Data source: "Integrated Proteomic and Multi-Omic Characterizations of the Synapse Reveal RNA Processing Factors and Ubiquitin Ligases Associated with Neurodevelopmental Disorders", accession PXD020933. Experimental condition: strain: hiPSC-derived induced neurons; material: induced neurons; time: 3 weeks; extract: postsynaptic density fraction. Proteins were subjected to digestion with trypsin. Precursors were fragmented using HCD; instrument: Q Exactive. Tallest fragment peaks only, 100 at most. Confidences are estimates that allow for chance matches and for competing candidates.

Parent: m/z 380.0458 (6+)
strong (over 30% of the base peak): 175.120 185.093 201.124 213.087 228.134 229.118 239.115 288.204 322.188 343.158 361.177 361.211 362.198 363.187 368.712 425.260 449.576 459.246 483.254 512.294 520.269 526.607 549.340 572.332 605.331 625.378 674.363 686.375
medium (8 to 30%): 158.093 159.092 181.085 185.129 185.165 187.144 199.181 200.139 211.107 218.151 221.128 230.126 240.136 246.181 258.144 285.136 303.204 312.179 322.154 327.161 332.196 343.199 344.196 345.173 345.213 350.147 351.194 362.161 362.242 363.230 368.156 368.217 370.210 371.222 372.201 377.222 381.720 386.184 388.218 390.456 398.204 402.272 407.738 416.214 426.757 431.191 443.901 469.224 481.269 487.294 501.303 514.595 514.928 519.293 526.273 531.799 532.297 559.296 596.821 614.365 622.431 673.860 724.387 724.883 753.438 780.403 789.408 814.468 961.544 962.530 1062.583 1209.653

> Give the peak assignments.
175.120 = y1 +R; 322.188 = y2 +F; 459.246 = y3 +H; 230.126 = y3++; 572.332 = y4 +L; 686.375 = y5 +N; 814.468 = y6 +K; 407.738 = y6++; 961.544 = y7 +F; 481.269 = y7++; 1062.583 = y8 +T; 531.799 = y8++; 1209.653 = y9 +F; 605.331 = y9++; 673.860 = y10++ +H; 449.576 = y10+++; 724.387 = y11++ +T; 483.254 = y11+++; 526.273 = y12+++ +E; 559.296 = y13+++ +V; 487.294 = b5; 158.093 = y1-NH3; 596.821 = y9-NH3++; 780.403 = y12-NH3++; 350.147 = int ETH-H2O; 368.156 = int ETH; 386.184 = int THF; 388.218 = int KTTG

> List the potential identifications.
VKTTGIVETHFTFKNLHFR
Posterior probability: 99%

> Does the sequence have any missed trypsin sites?
2; cleavage was missed after K2 and K14.

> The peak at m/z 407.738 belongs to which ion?
Peak m/z 407.738 -> y6++: the last 6 residues (KNLHFR), charge 2+.